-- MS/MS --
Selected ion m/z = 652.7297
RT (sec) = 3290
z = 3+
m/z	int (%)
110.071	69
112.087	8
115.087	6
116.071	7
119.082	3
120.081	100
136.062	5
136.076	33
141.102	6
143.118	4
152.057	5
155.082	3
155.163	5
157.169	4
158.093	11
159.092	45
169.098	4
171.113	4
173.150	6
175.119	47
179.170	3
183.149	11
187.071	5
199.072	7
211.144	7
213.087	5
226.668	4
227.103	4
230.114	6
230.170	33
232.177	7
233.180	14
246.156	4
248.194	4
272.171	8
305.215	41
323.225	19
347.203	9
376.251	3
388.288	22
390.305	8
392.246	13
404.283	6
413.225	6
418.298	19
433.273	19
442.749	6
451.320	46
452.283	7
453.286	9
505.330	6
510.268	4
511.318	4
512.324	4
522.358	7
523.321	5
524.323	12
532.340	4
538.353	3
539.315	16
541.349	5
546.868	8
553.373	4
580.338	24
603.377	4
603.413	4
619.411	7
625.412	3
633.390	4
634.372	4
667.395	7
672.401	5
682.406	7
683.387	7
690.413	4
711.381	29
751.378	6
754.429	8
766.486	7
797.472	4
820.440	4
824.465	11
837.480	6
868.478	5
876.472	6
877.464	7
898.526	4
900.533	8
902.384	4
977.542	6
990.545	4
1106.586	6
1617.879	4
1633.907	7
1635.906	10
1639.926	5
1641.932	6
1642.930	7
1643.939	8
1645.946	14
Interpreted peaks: 175.119 y1; 246.156 y2; 347.203 y3; 751.378 y6; 977.542 y8; 1106.586 y9; 418.298 b1; 546.868 b4(2+); 603.413 b5(2+); 158.093 y1-NH3; 230.114 y4-NH3(2+); 538.353 b4-NH3(2+); 390.305 a1; 112.087 imm(R-NH3); 120.081 imm(F); 305.215 tag ion
Leading candidate: [TMTpro]-LK[TMTpro]ELIFQETAR
Reliability: near certain, 99%
PTMs: a TMTpro tag on the N-terminus and a TMTpro tag on K2
Formula: C77[13C]14H152N18[15N]4O24
Theoretical neutral mass: 1955.1701 Da
Bond coverage: 8 of 10
Organism: Homo sapiens
Precursor neutral mass: 1955.167 Da
Order taken from the database: F6-E8

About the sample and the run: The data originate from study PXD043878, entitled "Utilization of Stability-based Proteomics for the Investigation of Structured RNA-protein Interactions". The sample was sourced from Homo sapiens. Conditions of this sample: strain: LNCaP; material: nuclear lysate. For digestion, trypsin was used. Peptides were fragmented with HCD and the spectra were recorded on Orbitrap Exploris 480.